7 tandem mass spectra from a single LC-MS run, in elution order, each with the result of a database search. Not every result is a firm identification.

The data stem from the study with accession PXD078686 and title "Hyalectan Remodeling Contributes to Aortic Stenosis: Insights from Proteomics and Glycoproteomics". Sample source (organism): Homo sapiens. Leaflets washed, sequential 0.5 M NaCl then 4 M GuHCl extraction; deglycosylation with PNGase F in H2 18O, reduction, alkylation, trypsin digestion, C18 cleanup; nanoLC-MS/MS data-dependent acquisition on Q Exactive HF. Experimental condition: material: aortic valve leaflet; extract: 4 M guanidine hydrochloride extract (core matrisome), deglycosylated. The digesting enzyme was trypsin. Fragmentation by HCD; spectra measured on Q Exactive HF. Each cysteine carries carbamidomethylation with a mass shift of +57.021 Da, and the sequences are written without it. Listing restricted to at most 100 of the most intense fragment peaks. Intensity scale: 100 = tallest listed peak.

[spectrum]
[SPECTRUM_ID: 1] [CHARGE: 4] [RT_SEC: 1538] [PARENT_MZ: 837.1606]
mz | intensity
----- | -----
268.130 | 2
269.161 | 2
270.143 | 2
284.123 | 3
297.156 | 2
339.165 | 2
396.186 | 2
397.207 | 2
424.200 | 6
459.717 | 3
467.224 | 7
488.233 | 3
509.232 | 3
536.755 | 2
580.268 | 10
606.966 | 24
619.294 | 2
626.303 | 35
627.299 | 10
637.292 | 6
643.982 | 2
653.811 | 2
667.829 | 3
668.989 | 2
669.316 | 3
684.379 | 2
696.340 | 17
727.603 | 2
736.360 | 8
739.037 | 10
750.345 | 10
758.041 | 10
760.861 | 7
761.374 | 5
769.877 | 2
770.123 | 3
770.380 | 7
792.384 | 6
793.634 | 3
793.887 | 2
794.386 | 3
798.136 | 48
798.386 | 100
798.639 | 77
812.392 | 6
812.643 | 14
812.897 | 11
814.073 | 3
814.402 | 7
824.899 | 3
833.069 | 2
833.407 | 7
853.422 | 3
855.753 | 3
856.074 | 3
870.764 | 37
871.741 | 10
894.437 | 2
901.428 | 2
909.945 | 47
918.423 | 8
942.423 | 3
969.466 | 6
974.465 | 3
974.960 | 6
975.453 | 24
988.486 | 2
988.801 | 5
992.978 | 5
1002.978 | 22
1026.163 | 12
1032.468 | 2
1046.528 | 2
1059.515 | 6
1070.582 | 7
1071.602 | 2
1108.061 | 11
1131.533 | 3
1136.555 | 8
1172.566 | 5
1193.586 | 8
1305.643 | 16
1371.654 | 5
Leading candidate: VGP[+15.9949]P[+15.9949]GPAGAP[+15.9949]GPAGPLGEP[+15.9949]GKEGPP[+15.9949]GLRGDP[+15.9949]GSHGR
ID confidence: moderate
Also possible: VGP[+15.9949]P[+15.9949]GPAGAPGP[+15.9949]AGPLGEP[+15.9949]GKEGPP[+15.9949]GLRGDP[+15.9949]GSHGR [very low]
Localization is not certain.
What each peak is for the first candidate: 268.13 is internal P[+15.9949]GP, 270.14 is b3, 284.12 is internal GP[+15.9949]P[+15.9949], 297.16 is internal PAGA, 339.17 is internal P[+15.9949]GPA, 396.19 is internal P[+15.9949]GPAG, 397.21 is internal PLGE, 467.22 is internal P[+15.9949]GPAGA, 509.23 is internal P[+15.9949]P[+15.9949]GPAG, 606.97 is y18^3, 619.29 is y12^2, 626.30 is y6, 667.83 is y13^2, 668.99 is y20^3, 696.34 is y14^2, 736.36 is b9, 739.04 is y22^3, 758.04 is y23^3, 760.86 is y15^2, 769.88 is y33^4, 770.12 is y33^4 M+1, 770.38 is y33^4 M+2, 798.14 is y34^4, 798.39 is y34^4 M+1, 798.64 is y34^4 M+2, 812.39 is y35^4, 812.64 is y35^4 M+1, 812.90 is y35^4 M+2, 814.07 is y25^3, 814.40 is y25^3 M+1, 824.90 is y16^2, 833.07 is y26^3, 853.42 is y17^2, 870.76 is y27^3, 894.44 is y28^3, 901.43 is y18-17^2, 909.95 is y18^2, 969.47 is y31^3, 974.47 is y19^2, 974.96 is y19^2 M+1, 988.49 is y32^3, 1002.98 is y20^2, 1026.16 is y33^3, 1059.52 is y21^2, 1108.06 is y22^2, 1131.53 is b14, 1136.56 is y23^2, 1305.64 is y27^2

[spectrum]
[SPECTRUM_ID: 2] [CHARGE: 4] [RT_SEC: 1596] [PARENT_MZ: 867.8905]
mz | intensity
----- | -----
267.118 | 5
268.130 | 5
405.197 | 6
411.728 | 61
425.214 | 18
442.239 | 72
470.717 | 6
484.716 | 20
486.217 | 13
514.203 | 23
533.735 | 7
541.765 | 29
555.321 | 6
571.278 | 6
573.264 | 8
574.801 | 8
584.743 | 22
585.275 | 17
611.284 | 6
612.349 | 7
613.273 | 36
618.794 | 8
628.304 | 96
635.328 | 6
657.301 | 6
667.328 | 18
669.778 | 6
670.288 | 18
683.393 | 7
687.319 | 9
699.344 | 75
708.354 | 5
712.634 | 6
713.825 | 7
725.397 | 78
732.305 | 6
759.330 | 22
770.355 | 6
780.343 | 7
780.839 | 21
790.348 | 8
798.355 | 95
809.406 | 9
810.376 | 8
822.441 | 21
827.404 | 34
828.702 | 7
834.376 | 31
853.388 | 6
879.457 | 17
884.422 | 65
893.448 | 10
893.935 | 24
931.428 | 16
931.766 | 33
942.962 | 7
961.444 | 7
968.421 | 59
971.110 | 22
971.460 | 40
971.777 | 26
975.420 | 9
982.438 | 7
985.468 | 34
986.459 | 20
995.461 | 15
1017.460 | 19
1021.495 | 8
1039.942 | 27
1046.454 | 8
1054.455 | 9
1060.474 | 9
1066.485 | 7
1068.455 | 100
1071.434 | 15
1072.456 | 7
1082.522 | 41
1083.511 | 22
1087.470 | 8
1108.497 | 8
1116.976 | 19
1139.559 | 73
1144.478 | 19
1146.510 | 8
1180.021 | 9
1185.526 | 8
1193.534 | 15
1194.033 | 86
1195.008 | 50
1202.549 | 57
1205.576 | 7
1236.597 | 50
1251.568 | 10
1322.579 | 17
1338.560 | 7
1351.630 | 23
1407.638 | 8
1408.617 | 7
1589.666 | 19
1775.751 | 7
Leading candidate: GDFGHVGQP[+15.9949]GPP[+15.9949]GEDGERGAEGPPGPTGQAGEP[+15.9949]GPR
ID confidence: moderate
What each peak is: 268.13 is internal P[+15.9949]GP, 405.20 is y8-18^2, 425.21 is y4-17, 442.24 is y4, 484.72 is b10^2, 514.20 is b5, 541.77 is y11^2, 571.28 is y5, 585.28 is a6, 611.28 is y6-17, 613.27 is b6, 618.79 is y13^2, 628.30 is y6, 667.33 is y14^2, 670.29 is b7, 687.32 is y15-17^2, 699.34 is y7, 712.63 is b22^3, 770.36 is a8, 780.34 is b8-18, 798.36 is b8, 810.38 is y8-17, 827.40 is y8, 828.70 is b26^3, 834.38 is y26^3, 853.39 is y27^3, 884.42 is y9, 893.45 is y19-18^2, 893.94 is y19-17^2, 968.42 is b10, 975.42 is b20^2, 985.47 is y10, 986.46 is y21-18^2, 995.46 is y21^2, 1039.94 is b21^2, 1068.46 is b22^2, 1082.52 is y11, 1108.50 is y23-18^2, 1116.98 is b23^2, 1139.56 is y12, 1185.53 is b25-17^2, 1193.53 is y25-18^2, 1194.03 is b25^2, 1202.55 is y25^2, 1236.60 is y13

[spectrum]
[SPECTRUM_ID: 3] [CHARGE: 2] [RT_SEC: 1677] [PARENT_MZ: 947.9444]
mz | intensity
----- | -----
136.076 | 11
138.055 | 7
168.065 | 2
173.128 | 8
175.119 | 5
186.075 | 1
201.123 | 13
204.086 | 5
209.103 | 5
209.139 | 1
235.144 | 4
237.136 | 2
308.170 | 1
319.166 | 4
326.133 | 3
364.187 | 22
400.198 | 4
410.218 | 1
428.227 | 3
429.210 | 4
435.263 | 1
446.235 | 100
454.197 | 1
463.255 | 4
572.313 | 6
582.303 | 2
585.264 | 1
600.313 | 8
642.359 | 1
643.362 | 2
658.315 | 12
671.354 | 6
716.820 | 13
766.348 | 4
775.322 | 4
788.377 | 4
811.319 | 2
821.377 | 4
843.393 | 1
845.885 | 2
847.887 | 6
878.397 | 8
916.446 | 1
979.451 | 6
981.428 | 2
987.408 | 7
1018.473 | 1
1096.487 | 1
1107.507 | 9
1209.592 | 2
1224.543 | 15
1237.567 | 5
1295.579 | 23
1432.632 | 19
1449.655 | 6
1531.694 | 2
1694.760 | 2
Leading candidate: TVYVHAN[+0.9840]QTGYPDPSSR picked at isotope +2
ID confidence: high
What each peak is: 136.08 is immonium Y, 173.13 is a2, 175.12 is y1, 201.12 is b2, 209.10 is internal HA, 209.14 is internal VH-28, 237.14 is internal VH, 308.17 is internal VHA, 364.19 is b3, 400.20 is internal YVH, 428.23 is y4-18, 429.21 is y4-17, 435.26 is a4, 446.24 is y4, 463.26 is b4, 582.30 is b5-18, 600.31 is b5, 658.32 is y6, 671.35 is b6, 821.38 is y7, 878.40 is y8, 979.45 is y9, 1107.51 is y10

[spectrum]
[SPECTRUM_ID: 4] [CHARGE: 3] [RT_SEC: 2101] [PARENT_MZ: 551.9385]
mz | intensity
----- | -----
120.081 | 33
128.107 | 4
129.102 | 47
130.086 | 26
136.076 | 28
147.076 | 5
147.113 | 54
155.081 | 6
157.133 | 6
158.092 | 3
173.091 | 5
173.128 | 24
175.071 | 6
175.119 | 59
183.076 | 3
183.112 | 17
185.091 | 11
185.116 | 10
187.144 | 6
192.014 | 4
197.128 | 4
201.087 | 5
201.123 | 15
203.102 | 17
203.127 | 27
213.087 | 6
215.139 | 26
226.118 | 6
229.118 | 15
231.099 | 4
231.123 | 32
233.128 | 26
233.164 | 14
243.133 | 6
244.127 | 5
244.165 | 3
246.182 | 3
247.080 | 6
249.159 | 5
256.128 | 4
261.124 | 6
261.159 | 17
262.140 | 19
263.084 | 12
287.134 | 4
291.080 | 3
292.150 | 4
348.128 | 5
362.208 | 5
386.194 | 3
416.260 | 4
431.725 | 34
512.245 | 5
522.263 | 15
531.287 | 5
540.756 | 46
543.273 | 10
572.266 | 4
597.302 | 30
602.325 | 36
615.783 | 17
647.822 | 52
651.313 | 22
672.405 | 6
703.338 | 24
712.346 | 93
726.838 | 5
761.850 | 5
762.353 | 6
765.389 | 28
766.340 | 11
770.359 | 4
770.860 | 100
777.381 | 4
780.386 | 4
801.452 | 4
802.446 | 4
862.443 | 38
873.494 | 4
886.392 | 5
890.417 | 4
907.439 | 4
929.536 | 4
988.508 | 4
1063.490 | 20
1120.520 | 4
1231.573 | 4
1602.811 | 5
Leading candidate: LN[+0.9840]ETLGTRDEAFER picked at isotope +2
ID confidence: high
What each peak is: 120.08 is immonium F, 158.09 is y1-17, 175.12 is y1, 201.12 is a2, 226.12 is y3^2, 229.12 is b2, 287.13 is y2-17, 512.25 is y8^2, 522.26 is y4, 540.76 is y9^2, 597.30 is y10^2, 647.82 is y11^2, 651.31 is y5, 703.34 is y12-18^2, 712.35 is y12^2, 766.34 is y6, 1063.49 is y9-17

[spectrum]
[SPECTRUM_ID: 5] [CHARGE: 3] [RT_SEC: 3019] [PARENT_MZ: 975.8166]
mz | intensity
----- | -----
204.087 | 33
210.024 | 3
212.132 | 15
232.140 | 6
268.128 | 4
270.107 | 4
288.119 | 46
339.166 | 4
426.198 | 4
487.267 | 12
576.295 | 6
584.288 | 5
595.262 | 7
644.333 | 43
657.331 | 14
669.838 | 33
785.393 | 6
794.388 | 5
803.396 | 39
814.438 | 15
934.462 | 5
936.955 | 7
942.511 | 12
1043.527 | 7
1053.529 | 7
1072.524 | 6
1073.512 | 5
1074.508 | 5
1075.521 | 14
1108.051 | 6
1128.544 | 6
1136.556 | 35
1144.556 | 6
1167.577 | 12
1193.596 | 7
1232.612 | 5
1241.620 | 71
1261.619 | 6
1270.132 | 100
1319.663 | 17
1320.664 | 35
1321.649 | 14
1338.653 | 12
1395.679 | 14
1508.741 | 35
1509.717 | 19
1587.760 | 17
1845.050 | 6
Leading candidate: TGEVGPLGERGPP[+15.9949]GPP[+15.9949]GPP[+15.9949]GEQGLP[+15.9949]GLEGR
ID confidence: low
Also possible: TGEVGPLGERGPP[+15.9949]GPP[+15.9949]GP[+15.9949]PGEQGLP[+15.9949]GLEGR [very low]
Localization is not certain.
What each peak is for the first candidate: 232.14 is y2, 268.13 is internal GPP[+15.9949], 270.11 is b3-18, 288.12 is b3, 426.20 is b5-18, 644.33 is y6, 669.84 is y13^2, 785.39 is b17-18^2, 794.39 is b17^2, 803.40 is y16^2, 814.44 is y8, 936.96 is y19^2, 942.51 is y9, 1043.53 is y21^2, 1053.53 is b11, 1108.05 is y22^2, 1128.54 is y11, 1136.56 is y23^2, 1232.61 is y25-18^2, 1241.62 is y12, 1261.62 is y26-17^2, 1270.13 is y26^2, 1319.66 is y27^2, 1320.66 is b14, 1321.65 is y13-17, 1338.65 is y13, 1395.68 is y14, 1508.74 is y15, 1587.76 is b17

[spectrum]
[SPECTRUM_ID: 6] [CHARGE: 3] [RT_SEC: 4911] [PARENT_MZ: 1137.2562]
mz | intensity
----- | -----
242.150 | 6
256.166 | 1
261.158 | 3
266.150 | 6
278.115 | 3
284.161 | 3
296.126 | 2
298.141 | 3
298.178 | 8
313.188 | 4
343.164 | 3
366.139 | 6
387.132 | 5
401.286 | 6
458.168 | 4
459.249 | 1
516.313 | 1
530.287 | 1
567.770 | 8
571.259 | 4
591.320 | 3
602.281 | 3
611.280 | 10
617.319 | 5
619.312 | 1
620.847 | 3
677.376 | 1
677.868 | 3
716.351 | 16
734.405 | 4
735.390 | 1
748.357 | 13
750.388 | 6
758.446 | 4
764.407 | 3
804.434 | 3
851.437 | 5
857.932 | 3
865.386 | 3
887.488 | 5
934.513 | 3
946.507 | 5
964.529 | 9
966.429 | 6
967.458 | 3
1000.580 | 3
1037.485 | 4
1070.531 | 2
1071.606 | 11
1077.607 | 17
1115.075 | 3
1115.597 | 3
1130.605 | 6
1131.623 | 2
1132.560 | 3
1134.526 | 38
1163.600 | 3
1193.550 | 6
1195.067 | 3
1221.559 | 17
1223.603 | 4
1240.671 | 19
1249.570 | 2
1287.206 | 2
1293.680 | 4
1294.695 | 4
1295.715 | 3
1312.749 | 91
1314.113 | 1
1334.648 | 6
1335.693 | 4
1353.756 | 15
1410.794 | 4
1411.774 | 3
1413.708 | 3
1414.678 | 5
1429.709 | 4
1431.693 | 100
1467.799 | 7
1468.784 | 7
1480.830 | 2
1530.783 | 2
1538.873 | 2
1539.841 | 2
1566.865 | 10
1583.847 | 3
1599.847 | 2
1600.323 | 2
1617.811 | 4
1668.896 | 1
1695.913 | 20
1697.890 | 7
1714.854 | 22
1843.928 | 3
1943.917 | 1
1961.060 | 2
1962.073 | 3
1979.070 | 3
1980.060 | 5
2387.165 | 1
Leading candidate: SQGLNLHTLLYLGGVEPSVPLSPATN[+0.9840]MSAHFR picked at isotope +2
ID confidence: high
What each peak is: 266.15 is internal PSV-18, 284.16 is internal PSV, 298.18 is internal PLS, 343.16 is internal GGVE, 459.25 is y3, 530.29 is y4, 617.32 is y5, 620.85 is b11^2, 677.38 is b12^2, 734.41 is b14^2, 748.36 is y6, 750.39 is b7, 851.44 is b8, 946.51 is b9-18, 964.53 is b9, 1077.61 is b10, 1240.67 is b11, 1353.76 is b12, 1410.79 is b13, 1429.71 is y13, 1467.80 is b14, 1538.87 is a15, 1566.87 is b15, 1695.91 is b16, 1961.06 is b19-18, 1962.07 is b19-18 M+1, 1979.07 is b19, 1980.06 is b19 M+1

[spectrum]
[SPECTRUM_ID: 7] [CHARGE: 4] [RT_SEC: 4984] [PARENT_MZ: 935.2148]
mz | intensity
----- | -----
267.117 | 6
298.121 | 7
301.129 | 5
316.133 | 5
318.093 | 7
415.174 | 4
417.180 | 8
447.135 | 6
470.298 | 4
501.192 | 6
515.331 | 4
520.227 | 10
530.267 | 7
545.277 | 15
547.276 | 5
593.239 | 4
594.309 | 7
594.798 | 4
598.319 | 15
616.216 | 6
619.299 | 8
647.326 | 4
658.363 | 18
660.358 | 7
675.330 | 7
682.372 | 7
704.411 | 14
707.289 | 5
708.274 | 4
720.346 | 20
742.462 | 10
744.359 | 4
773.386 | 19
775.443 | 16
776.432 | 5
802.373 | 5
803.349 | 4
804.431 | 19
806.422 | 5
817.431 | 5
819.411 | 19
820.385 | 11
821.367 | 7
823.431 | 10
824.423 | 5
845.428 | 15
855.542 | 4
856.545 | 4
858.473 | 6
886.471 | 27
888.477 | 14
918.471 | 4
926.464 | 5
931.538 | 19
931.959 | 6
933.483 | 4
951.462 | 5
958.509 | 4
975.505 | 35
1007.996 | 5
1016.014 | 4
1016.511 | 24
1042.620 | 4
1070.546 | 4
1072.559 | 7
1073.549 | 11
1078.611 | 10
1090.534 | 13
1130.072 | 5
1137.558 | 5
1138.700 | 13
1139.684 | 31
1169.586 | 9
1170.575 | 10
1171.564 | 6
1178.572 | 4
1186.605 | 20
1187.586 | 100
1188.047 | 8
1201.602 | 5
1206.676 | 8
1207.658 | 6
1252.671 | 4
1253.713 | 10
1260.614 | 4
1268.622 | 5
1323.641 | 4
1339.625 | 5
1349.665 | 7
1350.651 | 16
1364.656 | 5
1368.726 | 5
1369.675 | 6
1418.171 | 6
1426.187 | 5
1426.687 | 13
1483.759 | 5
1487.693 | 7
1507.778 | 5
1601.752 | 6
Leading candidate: DLKN[+0.9840]GMIIPSMYNNLGLFINHYPNGVVTVNCAR picked at isotope +2
ID confidence: moderate
Also possible: DLKNGMIIPSMYNNLGLFINHYPN[+0.9840]GVVTVNCAR picked at isotope +2 [very low]
What each peak is for the first candidate: 298.12 is internal PSM-18, 316.13 is internal PSM, 415.17 is internal NHY, 417.18 is internal N[+0.9840]GMI, 520.23 is y4, 545.28 is y10^2, 593.24 is internal PSMYN, 619.30 is y5, 675.33 is y12^2, 720.35 is y6, 773.39 is b7, 819.41 is y7, 858.47 is a8, 886.47 is b8, 918.47 is y8, 975.51 is y9, 1016.01 is y18^2, 1016.51 is y18^2 M+1, 1070.55 is b10, 1072.56 is y19^2, 1169.59 is y11-17, 1186.61 is y11, 1201.60 is b11, 1349.67 is y12, 1364.66 is b12